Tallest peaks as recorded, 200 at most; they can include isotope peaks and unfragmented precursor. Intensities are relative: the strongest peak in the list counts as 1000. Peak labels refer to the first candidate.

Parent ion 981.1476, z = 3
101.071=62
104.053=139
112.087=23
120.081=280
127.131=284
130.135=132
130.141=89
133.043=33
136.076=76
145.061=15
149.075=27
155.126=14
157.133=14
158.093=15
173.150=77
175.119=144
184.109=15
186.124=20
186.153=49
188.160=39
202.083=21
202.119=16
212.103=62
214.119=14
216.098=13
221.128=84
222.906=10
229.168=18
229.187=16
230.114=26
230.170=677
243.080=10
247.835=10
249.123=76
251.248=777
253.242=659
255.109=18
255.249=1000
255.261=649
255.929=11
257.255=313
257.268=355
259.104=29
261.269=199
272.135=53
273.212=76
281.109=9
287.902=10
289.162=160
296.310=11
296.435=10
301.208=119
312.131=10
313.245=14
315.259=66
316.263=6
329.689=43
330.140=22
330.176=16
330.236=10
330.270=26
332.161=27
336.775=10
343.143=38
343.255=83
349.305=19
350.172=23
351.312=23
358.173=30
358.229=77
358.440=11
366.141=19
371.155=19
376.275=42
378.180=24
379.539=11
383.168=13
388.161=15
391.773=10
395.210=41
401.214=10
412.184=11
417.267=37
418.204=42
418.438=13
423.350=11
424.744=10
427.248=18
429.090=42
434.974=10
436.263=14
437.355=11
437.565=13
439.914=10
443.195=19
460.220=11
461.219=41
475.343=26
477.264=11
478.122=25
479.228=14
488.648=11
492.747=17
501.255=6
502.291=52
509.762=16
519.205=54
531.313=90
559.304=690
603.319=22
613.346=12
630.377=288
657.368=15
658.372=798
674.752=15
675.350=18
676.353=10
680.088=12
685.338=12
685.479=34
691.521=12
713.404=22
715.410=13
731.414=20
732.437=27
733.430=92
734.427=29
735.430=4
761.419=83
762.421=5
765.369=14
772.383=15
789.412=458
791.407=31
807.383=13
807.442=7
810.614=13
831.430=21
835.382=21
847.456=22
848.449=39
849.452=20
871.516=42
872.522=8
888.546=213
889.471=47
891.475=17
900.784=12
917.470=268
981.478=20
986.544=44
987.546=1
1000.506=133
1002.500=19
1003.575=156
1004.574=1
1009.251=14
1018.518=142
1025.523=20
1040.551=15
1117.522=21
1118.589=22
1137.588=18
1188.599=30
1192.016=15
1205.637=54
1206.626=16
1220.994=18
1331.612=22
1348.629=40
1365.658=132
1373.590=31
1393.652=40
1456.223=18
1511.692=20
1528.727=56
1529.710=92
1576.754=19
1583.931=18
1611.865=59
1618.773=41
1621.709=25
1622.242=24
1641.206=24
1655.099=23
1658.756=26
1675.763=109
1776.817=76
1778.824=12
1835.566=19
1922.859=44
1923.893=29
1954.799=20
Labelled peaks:
ion	m/z
b5	658.372
b4	559.304
whole tag	230.170
b6	789.412
a5	630.377
reporter ion	127.131
immonium F	120.081
b7	917.470
y5	888.546
y2	289.162
y6	1003.575
y1	175.119
b8	1018.518
immonium M	104.053
b8-H2O	1000.506
reporter ion	130.135
y9	1365.658
b1	301.208
reporter ion	130.141
a6	761.419
b2	358.229
a1	273.212
immonium Y	136.076
immonium Q	101.071
y10	1528.727
y8	1205.637
y2-NH3	272.135
y6^2	502.291
a7	889.471
y6-NH3	986.544
y5-NH3	871.516
y3	418.204
y9-NH3	1348.629
a3	417.267
immonium C(cam)	133.043
int(GSNV)	358.173
y8-NH3	1188.599
int(GSN)	259.104
y13	1923.893
int(TFT-H2O)	332.161
y11-NH3	1658.756
int(C[Carbamidomethyl]SDD)	478.122
int(TFT)	350.172
immonium R-NH3	112.087
y8^2	603.319
y7	1118.589
y10-NH3	1511.692
b12	1576.754
b3-H2O	427.248
int(SDDK[TMT6plex])	675.350
b6-NH3	772.383
y1-NH3	158.093
y5-NH3^2	436.263
int(TFY)	412.184
int(VMQT)	460.220
a2	330.236
int(SDDK[TMT6plex])+i	676.353
y5-NH3+i	872.522
a6+i	762.421
y6-NH3+i	987.546
y6+i	1004.574
Shortlist:
  [TMT6plex]-AGSNVMQTFTFYC[Carbamidomethyl]SDDK[TMT6plex]LENR: high
Modified residues: a TMT 6/10/11-plex tag on the N-terminus, carbamidomethylation on C13 and a TMT 6/10/11-plex tag on K17; Chemical formula: C121[13C]8H199N31[15N]2O41S2; Calculated mass: 2940.4152 Da; Backbone bonds with an ion: 16 of 20; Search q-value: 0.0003; Residues the ladder does not order: S3-N4, F9-F11, K17-L18

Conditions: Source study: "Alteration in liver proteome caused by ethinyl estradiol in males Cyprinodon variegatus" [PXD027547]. Species: Cyprinodon variegatus. Conditions of this sample: run type: fraction series; material: liver; sex: male; TMT mix: 5 ethinyl estradiol 100 ng/L pools and 5 solvent control (DMSO) pools; time: 7 days exposure. The proteins had been digested by trypsin. Mass spectrometer: LTQ Orbitrap Elite.